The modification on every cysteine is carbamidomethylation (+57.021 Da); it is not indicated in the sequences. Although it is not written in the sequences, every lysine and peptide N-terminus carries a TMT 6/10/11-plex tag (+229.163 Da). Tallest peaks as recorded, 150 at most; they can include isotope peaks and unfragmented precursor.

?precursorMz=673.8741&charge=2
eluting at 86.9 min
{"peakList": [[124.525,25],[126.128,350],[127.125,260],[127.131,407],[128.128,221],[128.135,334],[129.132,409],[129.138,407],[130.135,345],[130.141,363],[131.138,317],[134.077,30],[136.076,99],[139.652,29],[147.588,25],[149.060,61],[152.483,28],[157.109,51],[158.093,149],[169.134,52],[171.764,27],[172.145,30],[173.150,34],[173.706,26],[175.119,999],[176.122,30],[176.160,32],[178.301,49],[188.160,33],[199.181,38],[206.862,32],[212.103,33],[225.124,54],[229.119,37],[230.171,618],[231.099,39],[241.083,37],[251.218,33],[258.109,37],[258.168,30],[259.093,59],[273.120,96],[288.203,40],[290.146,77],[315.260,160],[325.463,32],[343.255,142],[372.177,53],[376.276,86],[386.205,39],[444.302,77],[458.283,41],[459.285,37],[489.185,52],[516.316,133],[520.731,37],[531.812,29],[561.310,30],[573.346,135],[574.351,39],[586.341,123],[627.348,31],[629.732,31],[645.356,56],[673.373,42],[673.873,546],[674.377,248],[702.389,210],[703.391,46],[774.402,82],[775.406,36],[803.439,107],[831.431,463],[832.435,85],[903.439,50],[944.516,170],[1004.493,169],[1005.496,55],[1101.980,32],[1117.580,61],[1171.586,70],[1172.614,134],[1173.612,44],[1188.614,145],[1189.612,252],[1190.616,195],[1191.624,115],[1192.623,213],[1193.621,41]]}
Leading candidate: LTEEELLDR, 0.99
Mods: only the fixed ones; Theoretical neutral mass: 1345.7292 Da; Explained intensity: 77%; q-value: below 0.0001; From protein: BMP-2-inducible protein kinase (Bmp2k, Q91Z96); Protein positions: 622-630; Species: Mus musculus; Precursor neutral mass: 1345.734 Da; Order taken from the database: none
Peak labels: {"126.128": "reporter", "127.125": "reporter", "127.131": "reporter", "128.128": "reporter", "128.135": "reporter", "129.132": "reporter", "129.138": "reporter", "130.135": "reporter", "130.141": "reporter", "131.138": "reporter", "157.109": "y1-H2O", "158.093": "y1-NH3", "175.119": "y1", "176.122": "y1+i", "229.119": "LD internal", "230.171": "whole tag", "231.099": "TE internal", "241.083": "EE-H2O internal", "259.093": "EE internal", "273.120": "y2-NH3", "290.146": "y2", "315.260": "a1", "343.255": "b1", "372.177": "EEL internal", "386.205": "y3-NH3", "444.302": "b2", "489.185": "TEEE internal", "516.316": "y4", "573.346": "b3", "574.351": "b3+i", "627.348": "y5-H2O", "645.356": "y5", "673.873": "parent^2", "674.377": "parent^2+i", "702.389": "b4", "703.391": "b4+i", "774.402": "y6", "775.406": "y6+i", "803.439": "a5", "831.431": "b5", "832.435": "b5+i", "903.439": "y7", "944.516": "b6", "1004.493": "y8", "1005.496": "y8+i"}

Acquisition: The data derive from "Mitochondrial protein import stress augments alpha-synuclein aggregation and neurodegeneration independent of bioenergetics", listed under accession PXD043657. In terms of species, the sample is from Mus musculus. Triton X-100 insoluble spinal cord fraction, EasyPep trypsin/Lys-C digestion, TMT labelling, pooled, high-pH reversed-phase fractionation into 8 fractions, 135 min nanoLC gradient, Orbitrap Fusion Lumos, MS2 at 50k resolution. Recorded for this sample: material: spinal cord, Triton X-100 insoluble fraction; extract: 0.5% Triton X-100 insoluble fraction. Proteolytic enzyme: trypsin. The instrument was Orbitrap Fusion Lumos.